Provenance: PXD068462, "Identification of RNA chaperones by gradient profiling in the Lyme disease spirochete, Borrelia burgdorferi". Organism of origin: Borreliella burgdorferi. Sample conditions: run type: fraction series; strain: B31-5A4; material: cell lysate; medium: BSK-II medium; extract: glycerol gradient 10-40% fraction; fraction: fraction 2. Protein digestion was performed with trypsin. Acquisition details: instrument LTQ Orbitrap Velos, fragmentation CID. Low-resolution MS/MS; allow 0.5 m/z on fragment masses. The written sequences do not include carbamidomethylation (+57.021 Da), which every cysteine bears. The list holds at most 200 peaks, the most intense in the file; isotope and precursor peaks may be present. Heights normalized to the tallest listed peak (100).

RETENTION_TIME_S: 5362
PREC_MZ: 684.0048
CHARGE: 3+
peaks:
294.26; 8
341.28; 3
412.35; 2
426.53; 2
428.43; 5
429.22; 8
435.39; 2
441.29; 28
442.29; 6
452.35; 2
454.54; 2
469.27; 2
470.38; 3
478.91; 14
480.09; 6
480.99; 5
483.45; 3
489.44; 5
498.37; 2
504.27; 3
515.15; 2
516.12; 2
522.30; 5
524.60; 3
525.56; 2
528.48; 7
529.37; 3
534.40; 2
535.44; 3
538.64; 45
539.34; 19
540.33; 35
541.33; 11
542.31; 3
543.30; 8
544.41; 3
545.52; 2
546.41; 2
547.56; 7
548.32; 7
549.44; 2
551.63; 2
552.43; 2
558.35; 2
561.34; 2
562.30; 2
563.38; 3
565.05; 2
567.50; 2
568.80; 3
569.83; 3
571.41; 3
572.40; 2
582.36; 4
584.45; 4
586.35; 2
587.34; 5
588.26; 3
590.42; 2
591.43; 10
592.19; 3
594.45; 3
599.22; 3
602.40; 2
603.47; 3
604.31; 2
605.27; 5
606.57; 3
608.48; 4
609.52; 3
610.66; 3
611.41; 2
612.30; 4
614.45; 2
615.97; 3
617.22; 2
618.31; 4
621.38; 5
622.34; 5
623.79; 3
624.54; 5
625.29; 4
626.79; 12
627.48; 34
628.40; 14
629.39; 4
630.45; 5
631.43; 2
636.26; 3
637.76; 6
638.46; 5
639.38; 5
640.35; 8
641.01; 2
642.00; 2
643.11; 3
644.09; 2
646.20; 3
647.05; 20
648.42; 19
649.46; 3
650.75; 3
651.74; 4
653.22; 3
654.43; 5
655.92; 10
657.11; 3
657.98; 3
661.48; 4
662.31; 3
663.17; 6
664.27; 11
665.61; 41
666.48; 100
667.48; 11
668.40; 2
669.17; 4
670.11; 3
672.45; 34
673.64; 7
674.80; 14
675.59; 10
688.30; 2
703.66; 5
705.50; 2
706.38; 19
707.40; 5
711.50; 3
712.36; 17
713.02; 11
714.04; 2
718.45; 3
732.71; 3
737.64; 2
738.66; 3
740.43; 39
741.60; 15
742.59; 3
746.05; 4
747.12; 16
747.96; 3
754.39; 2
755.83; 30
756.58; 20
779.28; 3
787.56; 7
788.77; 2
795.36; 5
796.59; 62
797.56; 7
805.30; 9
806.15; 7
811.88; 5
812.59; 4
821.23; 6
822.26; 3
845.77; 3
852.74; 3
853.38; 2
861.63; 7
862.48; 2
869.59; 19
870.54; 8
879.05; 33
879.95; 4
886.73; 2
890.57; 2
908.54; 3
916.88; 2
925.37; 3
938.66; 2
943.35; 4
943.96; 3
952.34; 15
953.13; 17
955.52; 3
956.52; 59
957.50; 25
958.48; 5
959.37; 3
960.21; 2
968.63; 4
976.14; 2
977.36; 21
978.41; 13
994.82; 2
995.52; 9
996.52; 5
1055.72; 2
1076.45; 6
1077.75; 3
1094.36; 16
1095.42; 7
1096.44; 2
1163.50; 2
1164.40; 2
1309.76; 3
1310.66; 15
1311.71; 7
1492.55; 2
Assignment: ISQVDYDSSVSELSVFFK
Confidence: 99%
Next best: none close
Mods: none
Calculated mass: 2048.9943 Da
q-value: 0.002
Observed mass: 2048.993 Da
Residues whose order the peaks leave open: I1-D5, D7-S9
Peak assignments:
ion	m/z
b15-H2O++	796.59
y8	956.52
b10-H2O++	538.64
y6	740.43
y4	540.33
y5	627.48
b16++	879.05
b14++	755.83
y3	441.29
y8 isotope	957.50
b12-H2O++	647.05
b6	706.38
y7	869.59
b13++	712.36
b14-H2O++	747.12
y6 isotope	741.60
b12	1310.66
b17++	952.34
y8++	478.91
y5 isotope	628.40
y4 isotope	541.33
b11++	591.43
b12++	655.92
b9	995.52
b15++	805.30
b5	543.30
y7 isotope	870.54
y2	294.26
b12 isotope	1311.71
y3 isotope	442.29
b6 isotope	707.40
b9 isotope	996.52
b5 isotope	544.41